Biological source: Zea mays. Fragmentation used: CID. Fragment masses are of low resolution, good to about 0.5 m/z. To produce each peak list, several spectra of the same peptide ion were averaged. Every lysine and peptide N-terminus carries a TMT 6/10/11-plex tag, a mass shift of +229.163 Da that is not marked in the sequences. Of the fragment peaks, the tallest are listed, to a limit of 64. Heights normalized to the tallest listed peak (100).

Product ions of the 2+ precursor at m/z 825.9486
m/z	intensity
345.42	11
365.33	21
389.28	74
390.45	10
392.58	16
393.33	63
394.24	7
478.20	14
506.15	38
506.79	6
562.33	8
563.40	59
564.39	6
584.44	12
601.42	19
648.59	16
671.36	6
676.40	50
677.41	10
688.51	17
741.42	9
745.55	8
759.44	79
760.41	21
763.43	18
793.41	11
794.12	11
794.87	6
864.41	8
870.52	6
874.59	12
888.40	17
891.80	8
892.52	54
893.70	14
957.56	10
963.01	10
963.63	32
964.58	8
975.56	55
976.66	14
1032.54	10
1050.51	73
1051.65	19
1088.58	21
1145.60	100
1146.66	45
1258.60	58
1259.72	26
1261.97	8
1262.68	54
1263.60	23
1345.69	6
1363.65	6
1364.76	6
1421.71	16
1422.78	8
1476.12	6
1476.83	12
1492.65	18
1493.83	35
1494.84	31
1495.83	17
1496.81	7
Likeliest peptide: YIGLSEASPDTIR, confident, 99%
PTMs: only the fixed ones; Cleavages seen: 11 of 12
Fragment matches:
  389.28 y3
  601.42 y5
  688.51 y6
  759.44 y7
  888.40 y8
  975.56 y9
  1088.58 y10
  1145.60 y11
  1258.60 y12
  393.33 b1
  506.15 b2
  563.40 b3
  676.40 b4
  763.43 b5
  892.52 b6
  963.63 b7
  1050.51 b8
  1262.68 b10
  1363.65 b11
  1476.83 b12
  671.36 y6-17
  741.42 y7-18
  870.52 y8-18
  957.56 y9-18
  745.55 b5-18
  874.59 b6-18
  1032.54 b8-18
  1345.69 b11-18
  365.33 a1
  478.20 a2
  390.45 y3 M+1
  394.24 b1 M+1
  564.39 b3 M+1
  677.41 b4 M+1
  760.41 y7 M+1
  893.70 b6 M+1
  964.58 b7 M+1
  976.66 y9 M+1
  1051.65 b8 M+1
  1146.66 y11 M+1
  1259.72 y12 M+1
  1263.60 b10 M+1
  1364.76 b11 M+1